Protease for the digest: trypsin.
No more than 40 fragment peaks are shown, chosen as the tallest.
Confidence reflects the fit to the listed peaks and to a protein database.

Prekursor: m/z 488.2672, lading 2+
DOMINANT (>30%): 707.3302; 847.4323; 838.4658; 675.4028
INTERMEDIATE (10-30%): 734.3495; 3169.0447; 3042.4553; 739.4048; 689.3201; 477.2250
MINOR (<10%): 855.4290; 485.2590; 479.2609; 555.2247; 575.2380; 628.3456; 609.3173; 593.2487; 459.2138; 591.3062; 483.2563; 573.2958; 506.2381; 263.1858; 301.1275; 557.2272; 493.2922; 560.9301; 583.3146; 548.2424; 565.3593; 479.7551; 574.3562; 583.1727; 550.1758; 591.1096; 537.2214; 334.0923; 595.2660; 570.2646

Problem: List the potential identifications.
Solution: HYTLLSNK
Estimated confidence: near certain

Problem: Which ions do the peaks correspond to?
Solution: y7 838.4658, y6 675.4028, precursor-H2O++ 479.2609, b5 628.3456, b2 301.1275, precursor-NH3++ 479.7551, y5 574.3562

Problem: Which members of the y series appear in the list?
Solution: y5, y6 and y7.

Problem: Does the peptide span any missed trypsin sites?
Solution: No missed cleavages.

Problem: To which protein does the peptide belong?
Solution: Probable glycine dehydrogenase (decarboxylating) subunit 2 (gcvPB, Q186L4), residues 58 to 65.